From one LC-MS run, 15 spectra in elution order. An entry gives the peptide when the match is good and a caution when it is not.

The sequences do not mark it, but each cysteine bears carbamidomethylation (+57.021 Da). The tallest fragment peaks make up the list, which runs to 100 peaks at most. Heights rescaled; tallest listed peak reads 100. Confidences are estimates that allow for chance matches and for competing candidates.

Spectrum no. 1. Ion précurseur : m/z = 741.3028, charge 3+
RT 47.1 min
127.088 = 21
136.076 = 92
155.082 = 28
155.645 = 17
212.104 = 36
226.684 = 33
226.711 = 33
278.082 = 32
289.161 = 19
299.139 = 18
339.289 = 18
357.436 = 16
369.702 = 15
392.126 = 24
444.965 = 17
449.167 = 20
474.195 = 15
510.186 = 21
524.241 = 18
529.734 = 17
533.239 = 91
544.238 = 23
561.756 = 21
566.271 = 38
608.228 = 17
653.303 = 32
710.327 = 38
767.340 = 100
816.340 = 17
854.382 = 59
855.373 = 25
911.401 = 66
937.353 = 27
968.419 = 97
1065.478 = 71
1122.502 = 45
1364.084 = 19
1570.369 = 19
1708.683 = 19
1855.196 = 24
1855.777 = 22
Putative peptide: NM(diox)GGPYGGGNYGPGGSGGSGGYGGR, probability 85%
Modified residues: dioxidation on M2 | Bond coverage: 13 of 24 | Species: Homo sapiens
Explained peaks:
mz,ion
127.09,internal GP-CO
136.08,imm(Y)
155.08,internal GP
212.10,internal GGP
278.08,b2
289.16,y3
299.14,internal PGGS
392.13,b4
524.24,y13-H2O²⁺
533.24,y13²⁺
561.76,y14²⁺
566.27,y6
653.30,y7
710.33,y8
767.34,y9
854.38,y10
911.40,y11
937.35,b10
968.42,y12
1065.48,y13
1122.50,y14

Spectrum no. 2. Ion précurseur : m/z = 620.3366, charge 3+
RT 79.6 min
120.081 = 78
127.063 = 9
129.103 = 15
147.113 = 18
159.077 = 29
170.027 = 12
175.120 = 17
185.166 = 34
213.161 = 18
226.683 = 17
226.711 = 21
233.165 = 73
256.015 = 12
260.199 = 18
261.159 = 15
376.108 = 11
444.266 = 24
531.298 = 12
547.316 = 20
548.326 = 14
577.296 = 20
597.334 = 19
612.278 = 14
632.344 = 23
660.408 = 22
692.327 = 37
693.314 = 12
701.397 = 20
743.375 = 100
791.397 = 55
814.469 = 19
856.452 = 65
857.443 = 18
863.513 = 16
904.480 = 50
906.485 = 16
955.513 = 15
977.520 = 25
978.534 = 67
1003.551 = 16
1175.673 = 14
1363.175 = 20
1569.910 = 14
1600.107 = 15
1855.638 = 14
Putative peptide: KVQSDGQIVLVDDW(ox)IK, probability 75%
Explained peaks:
mz,ion
129.10,y1-H2O
147.11,y1
260.20,y2
577.30,y4
692.33,y5
743.38,b7
791.40,y6
856.45,b8
857.44,y15-NH3²⁺
904.48,y7
955.51,b9
1003.55,y8

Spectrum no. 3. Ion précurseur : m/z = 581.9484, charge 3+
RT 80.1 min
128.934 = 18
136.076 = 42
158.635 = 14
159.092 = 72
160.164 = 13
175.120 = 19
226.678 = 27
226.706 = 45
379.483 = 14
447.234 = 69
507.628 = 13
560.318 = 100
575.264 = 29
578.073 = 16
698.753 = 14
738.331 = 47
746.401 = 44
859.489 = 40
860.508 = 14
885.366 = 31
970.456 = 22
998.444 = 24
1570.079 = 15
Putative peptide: RPM(diox)SAYM(ox)LWLNASR, probability 85%
Modified residues: dioxidation on M3 and oxidation on M7 | Bond coverage: 7 of 13 | Species: Homo sapiens
Explained peaks:
mz,ion
136.08,imm(Y)
159.09,imm(W)
175.12,y1
447.23,y4
560.32,y5
575.26,b5
738.33,b6
746.40,y6
859.49,y7
885.37,b7
970.46,a8
998.44,b8

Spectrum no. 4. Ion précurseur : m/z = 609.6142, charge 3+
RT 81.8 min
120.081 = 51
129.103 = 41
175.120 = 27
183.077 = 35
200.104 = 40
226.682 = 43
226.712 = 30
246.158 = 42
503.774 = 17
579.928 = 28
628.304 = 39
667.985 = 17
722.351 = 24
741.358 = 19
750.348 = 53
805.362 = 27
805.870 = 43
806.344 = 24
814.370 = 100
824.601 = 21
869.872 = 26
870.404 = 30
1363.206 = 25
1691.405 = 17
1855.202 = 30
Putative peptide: AQQEDALAQQAFEEAR + a sodium ion in place of a proton (+21.982 Da) (site open), probability 40%
Explained peaks:
mz,ion
120.08,imm(F)
175.12,y1
183.08,b2-NH3
200.10,b2
246.16,y2
628.30,y11²⁺
750.35,y13²⁺
805.36,y14-H2O²⁺
805.87,y14-NH3²⁺
814.37,y14²⁺
869.87,y15-NH3²⁺

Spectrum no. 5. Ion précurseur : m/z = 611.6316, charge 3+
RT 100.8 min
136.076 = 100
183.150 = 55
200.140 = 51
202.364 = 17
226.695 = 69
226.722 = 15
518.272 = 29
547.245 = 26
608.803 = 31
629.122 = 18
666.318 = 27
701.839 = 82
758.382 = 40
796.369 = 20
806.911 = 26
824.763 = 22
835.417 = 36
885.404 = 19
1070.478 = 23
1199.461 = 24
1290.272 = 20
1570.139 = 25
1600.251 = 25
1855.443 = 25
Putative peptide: YGPIADVSIVYDQQSR with a sodium ion in place of a proton (+21.982 Da) (unlocalised), probability 40%
Explained peaks:
mz,ion
136.08,imm(Y)
518.27,y4
608.80,y10²⁺
666.32,y11²⁺
701.84,y12²⁺
758.38,y13²⁺
806.91,y14²⁺
835.42,y15²⁺

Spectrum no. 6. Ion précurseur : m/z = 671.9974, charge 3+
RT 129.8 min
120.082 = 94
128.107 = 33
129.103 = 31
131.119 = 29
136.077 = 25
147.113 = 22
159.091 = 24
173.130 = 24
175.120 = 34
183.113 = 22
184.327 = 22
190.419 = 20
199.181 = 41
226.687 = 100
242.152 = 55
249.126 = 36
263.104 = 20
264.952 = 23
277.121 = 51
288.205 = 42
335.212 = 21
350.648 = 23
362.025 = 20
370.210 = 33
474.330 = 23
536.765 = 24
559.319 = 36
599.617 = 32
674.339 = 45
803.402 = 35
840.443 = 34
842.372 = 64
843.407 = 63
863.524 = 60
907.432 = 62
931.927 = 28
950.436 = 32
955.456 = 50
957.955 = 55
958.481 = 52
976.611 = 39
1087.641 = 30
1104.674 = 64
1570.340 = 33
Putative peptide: VTQDELKEVFEDAAEIR and a sodium ion in place of a proton (+21.982 Da), position not fixed by the fragments, probability 90%
Species: Homo sapiens
Explained peaks:
mz,ion
120.08,imm(F)
173.13,a2
175.12,y1
183.11,b2-H2O
288.21,y2
559.32,y5
674.34,y6
803.40,y7
843.41,y14²⁺
907.43,y15²⁺
957.96,y16²⁺

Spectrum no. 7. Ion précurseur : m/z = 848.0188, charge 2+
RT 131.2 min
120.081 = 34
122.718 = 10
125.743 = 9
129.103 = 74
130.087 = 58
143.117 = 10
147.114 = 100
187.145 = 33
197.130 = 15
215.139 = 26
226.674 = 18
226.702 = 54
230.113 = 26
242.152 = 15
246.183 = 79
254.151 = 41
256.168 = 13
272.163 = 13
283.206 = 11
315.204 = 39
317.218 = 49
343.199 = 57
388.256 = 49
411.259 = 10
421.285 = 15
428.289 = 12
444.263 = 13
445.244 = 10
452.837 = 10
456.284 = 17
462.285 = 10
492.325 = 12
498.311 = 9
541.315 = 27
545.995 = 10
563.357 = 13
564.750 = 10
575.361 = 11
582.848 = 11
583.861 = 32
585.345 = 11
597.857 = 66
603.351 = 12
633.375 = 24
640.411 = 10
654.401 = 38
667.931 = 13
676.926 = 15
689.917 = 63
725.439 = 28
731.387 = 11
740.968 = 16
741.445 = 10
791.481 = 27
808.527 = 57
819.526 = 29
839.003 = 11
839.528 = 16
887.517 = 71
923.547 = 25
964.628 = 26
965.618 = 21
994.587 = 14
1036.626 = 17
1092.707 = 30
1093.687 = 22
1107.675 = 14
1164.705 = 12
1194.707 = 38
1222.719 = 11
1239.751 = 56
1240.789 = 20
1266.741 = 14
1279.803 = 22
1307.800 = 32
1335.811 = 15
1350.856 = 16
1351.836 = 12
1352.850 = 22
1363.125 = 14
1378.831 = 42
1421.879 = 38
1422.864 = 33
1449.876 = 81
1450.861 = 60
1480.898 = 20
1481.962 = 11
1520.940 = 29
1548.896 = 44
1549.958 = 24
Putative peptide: LTGALFQRPPLIAAVK, probability 99%
Modified residues: none | Bond coverage: 14 of 15 | Species: Homo sapiens
Explained peaks:
mz,ion
120.08,imm(F)
129.10,y1-H2O
130.09,y1-NH3
147.11,y1
187.15,a2
197.13,b2-H2O
215.14,b2
230.11,internal TGA
242.15,internal GAL
246.18,y2
254.15,b3-H2O
256.17,internal IAA
272.16,b3
315.20,a4
317.22,y3
343.20,b4
388.26,y4
421.29,internal PPLI
428.29,a5
444.26,b8²⁺
456.28,b5
541.32,b10²⁺
563.36,internal PPLIAA
575.36,a6
585.35,b6-H2O
597.86,b11²⁺
603.35,b6
654.40,b12²⁺
676.93,y12²⁺
689.92,b13²⁺
725.44,b14²⁺
740.97,y14²⁺
791.48,y15²⁺
808.53,y8
839.00,p-H2O²⁺
839.53,p-NH3²⁺
887.52,b8
964.63,y9
1092.71,y10
1194.71,b11
1222.72,y11-NH3
1239.75,y11
1279.80,a12
1307.80,b12
1335.81,y12-NH3
1352.85,y12
1378.83,b13
1421.88,a14
1449.88,b14
1480.90,y14

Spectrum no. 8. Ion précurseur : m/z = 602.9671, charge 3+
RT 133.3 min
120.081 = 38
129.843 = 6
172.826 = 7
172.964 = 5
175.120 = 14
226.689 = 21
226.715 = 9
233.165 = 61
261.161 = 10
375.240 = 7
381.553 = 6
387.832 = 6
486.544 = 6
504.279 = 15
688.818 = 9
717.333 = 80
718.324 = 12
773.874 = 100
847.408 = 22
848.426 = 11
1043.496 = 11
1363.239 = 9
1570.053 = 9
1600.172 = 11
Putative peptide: LFIGGLSFETTDESLR and a sodium ion in place of a proton (+21.982 Da), position not fixed by the fragments, probability 40%
Explained peaks:
mz,ion
120.08,imm(F)
175.12,y1
233.17,a2
261.16,b2
375.24,y3
504.28,y4
688.82,y12²⁺
717.33,y13²⁺
773.87,y14²⁺
847.41,y15²⁺

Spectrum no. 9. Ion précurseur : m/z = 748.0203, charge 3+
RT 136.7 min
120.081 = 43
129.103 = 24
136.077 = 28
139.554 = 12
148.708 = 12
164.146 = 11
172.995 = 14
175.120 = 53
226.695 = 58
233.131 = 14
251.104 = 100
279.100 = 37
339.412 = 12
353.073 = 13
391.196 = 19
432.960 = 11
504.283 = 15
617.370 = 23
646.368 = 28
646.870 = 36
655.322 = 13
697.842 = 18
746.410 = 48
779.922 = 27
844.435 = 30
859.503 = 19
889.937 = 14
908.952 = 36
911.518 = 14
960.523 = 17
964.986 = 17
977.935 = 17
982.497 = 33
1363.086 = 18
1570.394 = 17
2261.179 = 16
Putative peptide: DYFEEYGKIDTIEIITDR and a sodium ion in place of a proton (+21.982 Da), position not fixed by the fragments, probability 90%
Species: Homo sapiens
Explained peaks:
mz,ion
120.08,imm(F)
136.08,imm(Y)
175.12,y1
251.10,a2
279.10,b2
391.20,y3
504.28,y4
617.37,y5
746.41,y6
779.92,y13²⁺
844.44,y14²⁺
859.50,y7
908.95,y15²⁺
982.50,y16²⁺

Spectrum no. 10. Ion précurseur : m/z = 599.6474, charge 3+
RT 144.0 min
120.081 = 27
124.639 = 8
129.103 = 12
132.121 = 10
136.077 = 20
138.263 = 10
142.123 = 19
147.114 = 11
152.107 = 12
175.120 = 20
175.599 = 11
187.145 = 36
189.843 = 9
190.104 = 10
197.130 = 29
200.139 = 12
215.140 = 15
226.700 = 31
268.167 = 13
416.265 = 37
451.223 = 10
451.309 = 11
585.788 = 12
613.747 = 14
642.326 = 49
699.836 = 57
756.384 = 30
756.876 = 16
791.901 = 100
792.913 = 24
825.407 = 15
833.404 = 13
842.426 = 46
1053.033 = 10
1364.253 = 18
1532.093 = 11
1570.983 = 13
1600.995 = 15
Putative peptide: LTAIDILTTCAADIQR, carrying a sodium ion in place of a proton (+21.982 Da) at an undetermined site, probability 90%
Species: Homo sapiens
Explained peaks:
mz,ion
175.12,y1
187.15,a2
197.13,b2-H2O
215.14,b2
268.17,b3-H2O
416.27,y3
585.79,y10²⁺
642.33,y11²⁺
699.84,y12²⁺
756.38,y13²⁺
791.90,y14²⁺
842.43,y15²⁺

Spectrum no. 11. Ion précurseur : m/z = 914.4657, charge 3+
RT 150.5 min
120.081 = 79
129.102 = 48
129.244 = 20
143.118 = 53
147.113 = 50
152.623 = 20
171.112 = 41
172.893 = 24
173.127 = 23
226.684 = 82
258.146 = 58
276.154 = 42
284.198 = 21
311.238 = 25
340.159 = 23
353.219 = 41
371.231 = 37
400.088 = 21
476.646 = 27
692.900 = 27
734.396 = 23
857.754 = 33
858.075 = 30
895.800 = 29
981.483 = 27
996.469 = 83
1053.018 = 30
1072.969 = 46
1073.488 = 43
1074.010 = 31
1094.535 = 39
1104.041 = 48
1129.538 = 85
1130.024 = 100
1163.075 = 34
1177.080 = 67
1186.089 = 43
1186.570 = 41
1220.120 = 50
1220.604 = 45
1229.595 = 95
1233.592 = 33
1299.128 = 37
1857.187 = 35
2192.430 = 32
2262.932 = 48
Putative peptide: GIISILDEECLRPGEATDLTFLEK plus a sodium ion in place of a proton (+21.982 Da), site not determined, probability 40%
Explained peaks:
mz,ion
120.08,imm(F)
129.10,y1-H2O
143.12,a2
147.11,y1
171.11,b2
258.15,y2-H2O
276.15,y2
284.20,b3
353.22,b4-H2O
371.23,b4
734.40,b7
996.47,b18²⁺
1053.02,b19²⁺
1094.54,b20-H2O²⁺
1129.54,y19²⁺
1177.08,b21²⁺
1186.09,y20²⁺
1220.60,y21-H2O²⁺
1229.60,y21²⁺
1233.59,b22²⁺

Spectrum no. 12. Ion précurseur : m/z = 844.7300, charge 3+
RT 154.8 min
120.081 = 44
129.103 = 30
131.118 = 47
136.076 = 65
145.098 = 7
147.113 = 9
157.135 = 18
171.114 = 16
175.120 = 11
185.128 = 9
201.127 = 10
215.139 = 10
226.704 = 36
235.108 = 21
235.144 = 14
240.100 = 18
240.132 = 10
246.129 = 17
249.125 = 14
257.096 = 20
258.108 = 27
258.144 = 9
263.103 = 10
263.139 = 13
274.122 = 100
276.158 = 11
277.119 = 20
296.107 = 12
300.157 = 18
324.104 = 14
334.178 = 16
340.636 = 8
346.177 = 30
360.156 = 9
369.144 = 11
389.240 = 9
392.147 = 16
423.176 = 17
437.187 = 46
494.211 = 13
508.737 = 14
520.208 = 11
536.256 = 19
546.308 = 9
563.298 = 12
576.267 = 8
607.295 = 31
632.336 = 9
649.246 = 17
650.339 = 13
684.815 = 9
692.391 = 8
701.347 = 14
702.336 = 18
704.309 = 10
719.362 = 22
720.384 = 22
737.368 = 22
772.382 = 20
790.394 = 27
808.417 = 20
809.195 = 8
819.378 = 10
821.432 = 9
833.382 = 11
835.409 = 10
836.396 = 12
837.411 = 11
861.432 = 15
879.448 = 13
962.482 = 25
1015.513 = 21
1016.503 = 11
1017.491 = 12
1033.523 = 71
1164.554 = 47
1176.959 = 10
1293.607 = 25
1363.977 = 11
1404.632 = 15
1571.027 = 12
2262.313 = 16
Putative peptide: unidentified

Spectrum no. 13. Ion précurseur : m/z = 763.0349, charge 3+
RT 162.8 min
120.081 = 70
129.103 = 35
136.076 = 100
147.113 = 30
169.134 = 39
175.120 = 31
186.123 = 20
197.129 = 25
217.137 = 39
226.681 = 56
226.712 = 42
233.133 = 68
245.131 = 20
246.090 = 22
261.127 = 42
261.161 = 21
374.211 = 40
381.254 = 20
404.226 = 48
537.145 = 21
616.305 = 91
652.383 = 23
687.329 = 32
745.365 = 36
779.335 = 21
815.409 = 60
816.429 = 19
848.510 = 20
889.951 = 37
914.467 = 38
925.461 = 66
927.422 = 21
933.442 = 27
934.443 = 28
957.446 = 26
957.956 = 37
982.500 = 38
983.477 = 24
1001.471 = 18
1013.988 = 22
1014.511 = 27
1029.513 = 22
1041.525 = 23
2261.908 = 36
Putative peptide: M(ox)LIAMVDVIFADVAQPDQTR + a potassium ion in place of a proton (+37.956 Da) (site open), probability 40%
Explained peaks:
mz,ion
120.08,imm(F)
175.12,y1
197.13,b2-CH4SO
233.13,a2
261.13,b2
374.21,b3
404.23,y3
616.31,y5
815.41,y7
914.47,y8
927.42,b8
957.45,y17²⁺
957.96,y17²⁺ isotope
1013.99,y18²⁺
1029.51,y9

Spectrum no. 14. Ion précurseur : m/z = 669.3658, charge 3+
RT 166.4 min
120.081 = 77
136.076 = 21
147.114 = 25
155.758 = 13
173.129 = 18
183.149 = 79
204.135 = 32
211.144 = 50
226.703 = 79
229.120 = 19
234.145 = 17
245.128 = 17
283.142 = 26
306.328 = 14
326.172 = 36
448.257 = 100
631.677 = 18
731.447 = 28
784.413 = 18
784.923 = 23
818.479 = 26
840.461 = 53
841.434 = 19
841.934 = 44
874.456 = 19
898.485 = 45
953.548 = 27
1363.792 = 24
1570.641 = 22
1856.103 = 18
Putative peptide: LPIDVTEGEVISLGLPFGK, carrying a sodium ion in place of a proton (+21.982 Da) at an undetermined site, probability 40%
Explained peaks:
mz,ion
120.08,imm(F)
147.11,y1
183.15,a2
204.14,y2
211.14,b2
229.12,internal ID
245.13,internal PF
326.17,internal PID
448.26,y4
631.68,y18³⁺
731.45,y7
784.41,y15²⁺
818.48,y8
841.93,y16²⁺
898.49,y17²⁺

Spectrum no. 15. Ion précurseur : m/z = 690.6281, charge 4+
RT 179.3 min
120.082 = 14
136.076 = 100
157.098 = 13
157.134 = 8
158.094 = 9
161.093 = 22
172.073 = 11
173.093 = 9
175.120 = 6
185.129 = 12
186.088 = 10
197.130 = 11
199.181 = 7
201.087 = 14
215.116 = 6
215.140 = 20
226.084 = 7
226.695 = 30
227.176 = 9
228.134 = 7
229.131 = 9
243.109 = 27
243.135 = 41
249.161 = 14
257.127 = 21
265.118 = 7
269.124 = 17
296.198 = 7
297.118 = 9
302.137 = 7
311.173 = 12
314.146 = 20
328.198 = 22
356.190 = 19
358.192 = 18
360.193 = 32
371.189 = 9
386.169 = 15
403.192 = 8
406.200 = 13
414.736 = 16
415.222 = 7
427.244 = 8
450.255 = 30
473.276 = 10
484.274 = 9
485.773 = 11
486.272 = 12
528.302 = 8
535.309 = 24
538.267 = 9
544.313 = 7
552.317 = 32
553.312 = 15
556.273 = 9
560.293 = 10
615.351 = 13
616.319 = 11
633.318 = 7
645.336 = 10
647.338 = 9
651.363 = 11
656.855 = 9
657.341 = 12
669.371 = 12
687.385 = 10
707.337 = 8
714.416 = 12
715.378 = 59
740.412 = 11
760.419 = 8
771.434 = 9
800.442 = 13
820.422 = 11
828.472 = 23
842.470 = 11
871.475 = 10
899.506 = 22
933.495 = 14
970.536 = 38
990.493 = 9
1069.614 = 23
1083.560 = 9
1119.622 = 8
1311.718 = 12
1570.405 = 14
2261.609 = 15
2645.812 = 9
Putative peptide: VGAGAPVYLAAVLEYLTAEILELAGNAA, probability 90%
Modified residues: none | Bond coverage: 13 of 27
Explained peaks:
mz,ion
136.08,imm(Y)
157.10,b2
161.09,y2
186.09,internal GAG
228.13,b3
243.11,internal AGN
257.13,y3-H2O
302.14,internal TAE
314.15,y4-H2O
328.20,a5
356.19,b5
360.19,internal PVY
386.17,y5-NH3
403.19,y5
406.20,internal LEY
473.28,internal PVYL
544.31,internal PVYLA
552.32,b7
615.35,internal PVYLAA
687.39,a8
715.38,b8
828.47,b9
871.48,y9
899.51,b10
970.54,b11
1069.61,b12
1311.72,b14

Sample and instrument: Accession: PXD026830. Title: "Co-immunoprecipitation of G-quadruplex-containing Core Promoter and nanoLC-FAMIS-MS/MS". This sample is of Homo sapiens origin. The study asks how G-quadruplex structures in core promoter DNA influence transcription by identifying nuclear proteins that bind a biotin-labeled G4-forming core promoter DNA. Pull-downs with HEK293T nuclear extract were done with or without the G4-stabilizing ligand TMPyP4 (20 µM). Protease: trypsin. MS2 spectra: HCD, acquired on Orbitrap Exploris 480.